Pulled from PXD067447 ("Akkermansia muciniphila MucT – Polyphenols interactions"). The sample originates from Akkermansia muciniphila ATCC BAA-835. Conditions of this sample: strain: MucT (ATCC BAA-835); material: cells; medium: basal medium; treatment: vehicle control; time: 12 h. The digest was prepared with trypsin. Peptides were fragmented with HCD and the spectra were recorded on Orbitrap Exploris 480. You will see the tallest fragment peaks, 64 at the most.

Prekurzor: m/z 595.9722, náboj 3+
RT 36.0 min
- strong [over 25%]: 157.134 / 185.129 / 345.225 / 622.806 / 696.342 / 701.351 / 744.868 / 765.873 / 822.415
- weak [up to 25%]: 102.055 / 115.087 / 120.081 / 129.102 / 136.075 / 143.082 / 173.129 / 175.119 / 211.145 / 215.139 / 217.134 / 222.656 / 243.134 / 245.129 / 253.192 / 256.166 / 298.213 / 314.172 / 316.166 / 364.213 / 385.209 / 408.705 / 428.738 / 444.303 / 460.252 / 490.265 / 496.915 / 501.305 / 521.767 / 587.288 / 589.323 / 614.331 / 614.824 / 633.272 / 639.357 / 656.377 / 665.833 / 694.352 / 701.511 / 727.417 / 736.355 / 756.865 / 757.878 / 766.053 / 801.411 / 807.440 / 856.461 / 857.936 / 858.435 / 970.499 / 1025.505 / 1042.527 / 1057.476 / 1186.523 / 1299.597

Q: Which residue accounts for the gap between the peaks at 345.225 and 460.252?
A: The step is 115.027; aspartate (D) has residue mass 115.027 and matches it.

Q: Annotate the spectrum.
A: y(1) +R = 175.119 | y(3) +LG = 345.225 | y(4) +D = 460.252 | y(6) +AY = 694.352 | y(7) +L = 807.440 | y(8) +Y = 970.499 | y(10)^2+ +TR = 614.331 | y(11)^2+ +C = 665.833 | y(12)^2+ +A = 701.351 | y(13)^2+ +E = 765.873 | y(14)^2+ +L = 822.415 | y(15)^2+ +A = 857.936 | b(2) +AA = 143.082 | b(3) +L = 256.166 | b(4) +E = 385.209 | b(8)^2+ = 408.705 | y(13)-18^2+ = 756.865 | a(2) = 115.087 | LE-28 internal = 215.139 | LE internal = 243.134 | ALE internal = 314.172 | imm. E = 102.055 | imm. Y = 136.075 | y(15)^2+ isotope = 858.435

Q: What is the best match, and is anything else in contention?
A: AALEACTRYLAYDLGR (99%)
Likely also present: ALLPFAMADEAPDIRR (3+), giving b(2) = 185.129 | b(3) = 298.213 | y(3) = 444.303 | y(6) = 727.417 | y(7) = 856.461 | y(9) = 1042.527